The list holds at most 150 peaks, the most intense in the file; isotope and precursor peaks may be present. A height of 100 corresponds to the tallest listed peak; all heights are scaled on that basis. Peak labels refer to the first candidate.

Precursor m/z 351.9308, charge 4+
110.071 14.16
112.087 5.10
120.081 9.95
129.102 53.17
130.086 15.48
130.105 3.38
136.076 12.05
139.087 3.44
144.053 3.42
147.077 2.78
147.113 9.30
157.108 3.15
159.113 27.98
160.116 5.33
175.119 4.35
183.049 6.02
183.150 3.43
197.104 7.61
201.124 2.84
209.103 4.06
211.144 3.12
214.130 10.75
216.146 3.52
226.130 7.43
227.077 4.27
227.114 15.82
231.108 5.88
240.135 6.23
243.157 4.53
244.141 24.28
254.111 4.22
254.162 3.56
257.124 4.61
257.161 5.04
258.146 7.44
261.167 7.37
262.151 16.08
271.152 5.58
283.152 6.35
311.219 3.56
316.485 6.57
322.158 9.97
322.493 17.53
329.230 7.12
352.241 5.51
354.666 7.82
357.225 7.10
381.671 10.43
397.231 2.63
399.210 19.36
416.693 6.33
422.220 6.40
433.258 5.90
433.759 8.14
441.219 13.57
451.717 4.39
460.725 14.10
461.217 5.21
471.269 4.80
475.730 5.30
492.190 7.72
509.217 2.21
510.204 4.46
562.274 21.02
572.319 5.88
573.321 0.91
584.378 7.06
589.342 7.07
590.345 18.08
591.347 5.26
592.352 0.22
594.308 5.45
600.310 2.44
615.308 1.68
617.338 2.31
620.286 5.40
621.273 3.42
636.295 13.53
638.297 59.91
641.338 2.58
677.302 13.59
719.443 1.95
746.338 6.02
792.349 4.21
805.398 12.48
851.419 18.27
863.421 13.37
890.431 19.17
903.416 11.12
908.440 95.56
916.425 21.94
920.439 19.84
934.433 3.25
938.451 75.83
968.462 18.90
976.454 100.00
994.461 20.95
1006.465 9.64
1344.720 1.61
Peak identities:
175.119: y1
262.151: y2
399.210: y3
562.274: y4
677.302: y5
805.398: y6
934.433: y7
244.141: b2
357.225: b3
471.269: b4
600.310: b5
422.220: b7^2
157.108: y1-H2O
916.425: y7-H2O
226.130: b2-H2O
227.114: b2-NH3
216.146: a2
329.230: a3
572.319: a5
110.071: immonium H
112.087: immonium R-NH3
136.076: immonium Y
573.321: a5 M+1
Interpretation: RSINEKDYHSR
Confidence in the match: firm
Modified residues: none
Elemental formula: C58H93N21O20
Precursor error: +2.5 ppm
Explained intensity: 20%
Bond coverage: 9 of 10
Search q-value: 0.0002
Protein's organism: Homo sapiens
Order taken from the database: R1-S2

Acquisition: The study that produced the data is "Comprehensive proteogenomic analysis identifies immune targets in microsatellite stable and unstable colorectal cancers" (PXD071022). Species sampled: Homo sapiens. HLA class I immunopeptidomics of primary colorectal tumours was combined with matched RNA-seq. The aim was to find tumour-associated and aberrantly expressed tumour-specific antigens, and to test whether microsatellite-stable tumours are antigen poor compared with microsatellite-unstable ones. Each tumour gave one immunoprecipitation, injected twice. Experimental condition: material: primary tumor tissue (colon); clinical group: colorectal adenocarcinoma; extract: HLA class I peptides (W6/32 immunoprecipitation). Peptides analyzed as is, no protease digest. The measurements were made on Orbitrap Ascend.